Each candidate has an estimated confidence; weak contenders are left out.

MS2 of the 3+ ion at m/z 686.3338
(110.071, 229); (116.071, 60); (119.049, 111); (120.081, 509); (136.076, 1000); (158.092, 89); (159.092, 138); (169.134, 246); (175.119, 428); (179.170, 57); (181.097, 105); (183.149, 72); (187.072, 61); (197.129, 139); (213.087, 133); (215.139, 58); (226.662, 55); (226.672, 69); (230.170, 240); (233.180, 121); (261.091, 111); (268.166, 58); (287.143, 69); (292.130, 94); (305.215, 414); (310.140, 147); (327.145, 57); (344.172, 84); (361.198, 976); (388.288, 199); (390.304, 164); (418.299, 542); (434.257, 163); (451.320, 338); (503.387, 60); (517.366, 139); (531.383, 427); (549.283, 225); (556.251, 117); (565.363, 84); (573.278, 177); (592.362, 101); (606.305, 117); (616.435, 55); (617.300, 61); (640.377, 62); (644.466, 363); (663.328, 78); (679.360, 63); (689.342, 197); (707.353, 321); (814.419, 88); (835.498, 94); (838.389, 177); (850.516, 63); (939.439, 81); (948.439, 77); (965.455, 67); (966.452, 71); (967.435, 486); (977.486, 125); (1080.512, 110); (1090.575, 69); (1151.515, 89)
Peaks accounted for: 175.119 y1 +R | 361.198 y2 +W | 573.278 y4 +PD | 287.143 y4 2+ | 814.419 y6 +QL | 977.486 y7 +Y | 1090.575 y8 +I | 434.257 b1 +[TMTpro]-E | 549.283 b2 +N[Deamidated] | 606.305 b3 +G | 707.353 b4 +T | 838.389 b5 +M | 967.435 b6 +E | 1080.512 b7 +I | 158.092 y1-NH3 | 344.172 y2-NH3 | 556.251 y4-NH3 | 689.342 b4-H2O | 679.360 a4 | 939.439 a6 | 213.087 internal PD | 261.091 internal ME | 292.130 internal YQ | 136.076 Y immonium | 159.092 W immonium | 305.215 intact tag
Peptide: [TMTpro]-EN[Deamidated]GTMEIYQLPDWR
Probability correct: 99%
PTMs: a TMTpro tag on the N-terminus and deamidation on N2 | Elemental formula: C85[13C]7H138N20[15N]2O29S | Monoisotopic mass: 2055.9896 Da | Mass error: -4.9 ppm | Explained intensity: 52% | Bonds covered: 11 of 13 | Protein match: Cleavage and polyadenylation specificity factor subunit 1 (CPSF1, Q10570) | Species: Homo sapiens | Measured neutral mass: 2055.980 Da | Stretches of unproven order: Q9-L10, P11-D12

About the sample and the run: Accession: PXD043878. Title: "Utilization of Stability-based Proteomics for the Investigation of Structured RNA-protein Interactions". Sample from Homo sapiens. Sample details: strain: LNCaP; material: nuclear lysate. Enzyme used for proteolysis: trypsin. Instrument and fragmentation method: Orbitrap Exploris 480, HCD.